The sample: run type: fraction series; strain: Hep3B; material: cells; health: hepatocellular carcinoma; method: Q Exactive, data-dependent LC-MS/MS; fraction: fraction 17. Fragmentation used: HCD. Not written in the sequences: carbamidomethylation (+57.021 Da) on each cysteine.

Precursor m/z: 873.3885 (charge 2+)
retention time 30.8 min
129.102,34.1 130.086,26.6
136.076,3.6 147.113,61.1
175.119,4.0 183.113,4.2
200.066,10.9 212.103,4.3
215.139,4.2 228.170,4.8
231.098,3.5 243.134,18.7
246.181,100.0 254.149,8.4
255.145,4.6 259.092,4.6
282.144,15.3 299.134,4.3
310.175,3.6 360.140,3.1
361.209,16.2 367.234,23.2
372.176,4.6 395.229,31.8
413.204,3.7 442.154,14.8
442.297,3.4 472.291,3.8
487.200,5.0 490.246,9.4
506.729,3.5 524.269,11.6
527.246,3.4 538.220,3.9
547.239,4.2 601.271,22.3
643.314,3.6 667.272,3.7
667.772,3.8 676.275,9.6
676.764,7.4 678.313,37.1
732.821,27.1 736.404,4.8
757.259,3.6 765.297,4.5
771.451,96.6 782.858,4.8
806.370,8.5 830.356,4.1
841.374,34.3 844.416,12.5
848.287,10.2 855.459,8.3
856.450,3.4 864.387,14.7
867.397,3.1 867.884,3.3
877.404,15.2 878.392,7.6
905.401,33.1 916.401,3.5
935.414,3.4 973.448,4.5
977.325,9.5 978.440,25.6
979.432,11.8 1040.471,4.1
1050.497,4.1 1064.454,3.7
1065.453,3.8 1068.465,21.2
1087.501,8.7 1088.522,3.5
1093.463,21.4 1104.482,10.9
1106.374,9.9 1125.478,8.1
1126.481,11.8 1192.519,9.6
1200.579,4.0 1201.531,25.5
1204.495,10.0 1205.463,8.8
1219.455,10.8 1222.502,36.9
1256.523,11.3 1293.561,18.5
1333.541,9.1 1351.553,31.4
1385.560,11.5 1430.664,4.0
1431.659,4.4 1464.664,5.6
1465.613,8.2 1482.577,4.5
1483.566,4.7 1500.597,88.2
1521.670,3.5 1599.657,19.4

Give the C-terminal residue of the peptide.
Lysine [K].

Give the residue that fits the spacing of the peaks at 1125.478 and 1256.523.
Gap 131.045: methionine (M), residue mass 131.040.

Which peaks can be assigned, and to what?
* 147.113 = y1 +K
* 246.181 = y2 +V
* 361.209 = y3 +D
* 490.246 = y4 +E
* 678.313 = y6 +GM
* 841.374 = y7 +Y
* 978.440 = y8 +H
* 1093.463 = y9 +D
* 547.239 = y9++
* 1222.502 = y10 +E
* 1351.553 = y11 +E
* 676.275 = y11++
* 732.821 = y12++ +L
* 282.144 = b3 +(pyro)-QAV
* 395.229 = b4 +L
* 524.269 = b5 +E
* 905.401 = b8 +EDH
* 1068.465 = b9 +Y
* 1125.478 = b10 +G
* 1256.523 = b11 +M
* 1385.560 = b12 +E
* 1500.597 = b13 +D
* 1599.657 = b14 +V
* 129.102 = y1-H2O
* 130.086 = y1-NH3
* 228.170 = y2-H2O
* 1204.495 = y10-H2O
* 1205.463 = y10-NH3
* 1333.541 = y11-H2O
* 667.272 = y11-H2O++
* 667.772 = y11-NH3++
* 1482.577 = b13-H2O
* 1483.566 = b13-NH3
* 254.149 = a3
* 367.234 = a4
* 877.404 = a8
* 1040.471 = a9
* 864.387 = precursor-H2O++
* 215.139 = int. LE-CO
* 231.098 = int. EE-CO
* 243.134 = int. LE
* 259.092 = int. EE
* 372.176 = int. LEE
* 487.200 = int. LEED
* 136.076 = imm. Y

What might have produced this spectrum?
(pyro)-QAVLEEDHYGMEDVK (very strong, 99%)

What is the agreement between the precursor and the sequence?
m/z calculated: 873.3880. Resulting error: +0.6 ppm.

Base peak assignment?
Assignment for m/z 246.181: y2, i.e. the last 2 residues (VK), charge 1+.

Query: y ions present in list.
y1, y2, y3, y4, y6, y7, y8, y9, y10, y11 and y12.

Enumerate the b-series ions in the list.
b3, b4, b5, b8, b9, b10, b11, b12, b13 and b14.